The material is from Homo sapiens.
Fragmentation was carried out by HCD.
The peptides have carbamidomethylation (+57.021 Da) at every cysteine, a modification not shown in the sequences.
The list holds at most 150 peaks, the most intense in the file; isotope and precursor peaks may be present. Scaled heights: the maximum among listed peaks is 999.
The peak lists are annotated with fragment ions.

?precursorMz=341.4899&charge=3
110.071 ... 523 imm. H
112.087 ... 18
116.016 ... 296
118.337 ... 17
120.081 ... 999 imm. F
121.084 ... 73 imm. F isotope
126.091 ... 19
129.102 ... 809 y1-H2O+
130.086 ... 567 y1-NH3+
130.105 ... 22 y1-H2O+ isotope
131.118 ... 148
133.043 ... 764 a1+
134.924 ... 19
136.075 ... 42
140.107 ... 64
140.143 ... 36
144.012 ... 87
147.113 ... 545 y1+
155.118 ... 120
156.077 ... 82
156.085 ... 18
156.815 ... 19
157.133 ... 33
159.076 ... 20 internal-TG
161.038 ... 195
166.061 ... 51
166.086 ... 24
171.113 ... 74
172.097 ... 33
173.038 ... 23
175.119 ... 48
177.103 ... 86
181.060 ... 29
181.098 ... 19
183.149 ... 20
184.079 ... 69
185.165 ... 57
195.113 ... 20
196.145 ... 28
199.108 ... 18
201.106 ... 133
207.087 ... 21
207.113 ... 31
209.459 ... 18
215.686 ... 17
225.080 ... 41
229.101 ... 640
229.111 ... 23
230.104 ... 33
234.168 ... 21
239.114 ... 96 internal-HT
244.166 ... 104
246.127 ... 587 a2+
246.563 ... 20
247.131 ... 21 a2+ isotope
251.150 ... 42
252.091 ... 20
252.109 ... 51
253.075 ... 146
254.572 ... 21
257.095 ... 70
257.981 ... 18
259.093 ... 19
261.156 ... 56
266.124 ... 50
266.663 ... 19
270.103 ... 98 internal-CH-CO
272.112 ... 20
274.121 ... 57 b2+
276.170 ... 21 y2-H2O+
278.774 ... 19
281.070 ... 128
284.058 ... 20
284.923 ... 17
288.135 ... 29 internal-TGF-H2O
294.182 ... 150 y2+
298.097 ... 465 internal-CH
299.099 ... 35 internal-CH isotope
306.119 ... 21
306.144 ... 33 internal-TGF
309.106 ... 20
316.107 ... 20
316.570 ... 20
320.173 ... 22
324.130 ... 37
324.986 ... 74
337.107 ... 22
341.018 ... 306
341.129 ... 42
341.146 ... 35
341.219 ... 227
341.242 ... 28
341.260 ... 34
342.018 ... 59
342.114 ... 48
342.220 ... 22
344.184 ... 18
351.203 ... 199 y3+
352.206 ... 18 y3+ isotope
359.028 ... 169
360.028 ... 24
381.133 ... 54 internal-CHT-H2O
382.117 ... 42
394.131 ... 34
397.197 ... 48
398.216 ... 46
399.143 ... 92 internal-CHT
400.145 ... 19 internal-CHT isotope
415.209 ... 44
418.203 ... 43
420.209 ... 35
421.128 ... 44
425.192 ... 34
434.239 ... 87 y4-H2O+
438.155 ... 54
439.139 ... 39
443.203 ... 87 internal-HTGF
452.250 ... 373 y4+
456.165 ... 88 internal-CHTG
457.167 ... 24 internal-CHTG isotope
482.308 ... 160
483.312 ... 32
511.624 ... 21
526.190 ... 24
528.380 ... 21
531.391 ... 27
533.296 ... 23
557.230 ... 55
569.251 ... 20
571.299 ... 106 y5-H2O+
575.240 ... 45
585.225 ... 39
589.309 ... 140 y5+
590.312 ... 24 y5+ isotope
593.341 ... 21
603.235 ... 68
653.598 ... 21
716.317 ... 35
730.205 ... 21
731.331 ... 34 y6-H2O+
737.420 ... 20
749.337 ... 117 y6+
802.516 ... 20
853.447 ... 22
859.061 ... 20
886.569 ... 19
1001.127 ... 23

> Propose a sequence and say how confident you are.
CLCHTGFK
Match probability: 99%
Not ruled out: none in contention

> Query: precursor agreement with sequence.
Expected m/z 341.4897; deviation +0.5 ppm.

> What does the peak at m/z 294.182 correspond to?
m/z 294.182 corresponds to y2+, i.e. the last 2 residues (FK), charge 1+.

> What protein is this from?
Fibrillin-1 (FBN1, P35555), residues 1874 to 1881.

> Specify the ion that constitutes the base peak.
At m/z 120.081 the ion is imm. F, which denotes the immonium ion of phenylalanine.